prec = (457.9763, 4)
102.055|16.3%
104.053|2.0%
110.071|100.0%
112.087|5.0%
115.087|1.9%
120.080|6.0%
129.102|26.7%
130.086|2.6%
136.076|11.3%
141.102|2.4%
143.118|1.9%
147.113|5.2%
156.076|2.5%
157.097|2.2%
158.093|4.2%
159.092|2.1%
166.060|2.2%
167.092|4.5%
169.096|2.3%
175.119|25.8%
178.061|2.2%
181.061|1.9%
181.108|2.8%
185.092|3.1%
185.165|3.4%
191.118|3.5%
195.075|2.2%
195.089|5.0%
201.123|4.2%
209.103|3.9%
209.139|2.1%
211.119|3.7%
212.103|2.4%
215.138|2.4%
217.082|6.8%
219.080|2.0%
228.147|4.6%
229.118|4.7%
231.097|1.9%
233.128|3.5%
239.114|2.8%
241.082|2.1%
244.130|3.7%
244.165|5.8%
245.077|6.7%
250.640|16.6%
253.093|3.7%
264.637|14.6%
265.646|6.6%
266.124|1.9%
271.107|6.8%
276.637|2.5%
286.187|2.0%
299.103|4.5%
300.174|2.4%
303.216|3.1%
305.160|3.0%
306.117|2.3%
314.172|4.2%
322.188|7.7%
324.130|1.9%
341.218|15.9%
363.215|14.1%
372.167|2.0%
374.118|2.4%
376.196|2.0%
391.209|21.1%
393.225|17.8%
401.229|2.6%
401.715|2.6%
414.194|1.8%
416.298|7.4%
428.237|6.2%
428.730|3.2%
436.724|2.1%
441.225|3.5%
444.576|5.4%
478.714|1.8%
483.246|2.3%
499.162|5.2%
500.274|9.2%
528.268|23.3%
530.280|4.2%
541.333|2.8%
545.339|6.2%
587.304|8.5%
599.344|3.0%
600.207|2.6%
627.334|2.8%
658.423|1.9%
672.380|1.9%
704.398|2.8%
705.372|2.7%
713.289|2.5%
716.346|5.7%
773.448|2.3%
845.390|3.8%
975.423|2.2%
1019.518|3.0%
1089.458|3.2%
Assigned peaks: [(175.119, "y1+"), (322.188, "y2+"), (393.225, "y3+"), (530.280, "y4+"), (265.646, "y4++"), (587.304, "y5+"), (716.346, "y6+"), (845.390, "y7+"), (1089.458, "y9+"), (228.147, "b2+"), (391.209, "b3+"), (528.268, "b4+"), (264.637, "b4++"), (627.334, "b5+"), (314.172, "b5++"), (158.093, "y1-NH3+"), (305.160, "y2-NH3+"), (376.196, "y3-NH3+"), (414.194, "y7-H2O++"), (478.714, "y8-H2O++"), (211.119, "b2-NH3+"), (363.215, "a3+"), (500.274, "a4+"), (599.344, "a5+"), (167.092, "internal GH-CO"), (181.108, "internal HA-CO"), (195.089, "internal GH"), (201.123, "internal LD-CO"), (209.103, "internal HA"), (217.082, "internal DE-CO"), (229.118, "internal LD"), (245.077, "internal DE"), (266.124, "internal GHA"), (306.117, "internal EGH-H2O"), (324.130, "internal EGH"), (372.167, "internal AYH"), (374.118, "internal DEE"), (102.055, "immonium E"), (110.071, "immonium H"), (112.087, "immonium R-NH3"), (120.080, "immonium F"), (136.076, "immonium Y")]
Peptide: RAYHVLDEEEGHAFR
ID confidence: 99%
Other contenders: nothing close
Precursor neutral mass: 1827.876 Da; Cleavage: one end was not made by the enzyme; Order not fixed by the main ion series: R1-A2, D7-E8

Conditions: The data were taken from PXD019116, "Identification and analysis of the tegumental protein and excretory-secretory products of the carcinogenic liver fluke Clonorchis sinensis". Species in the dataset: Rattus norvegicus and Clonorchis sinensis. Sample details: time: adult stage. Protease: trypsin. MS/MS acquired on LTQ Orbitrap Elite.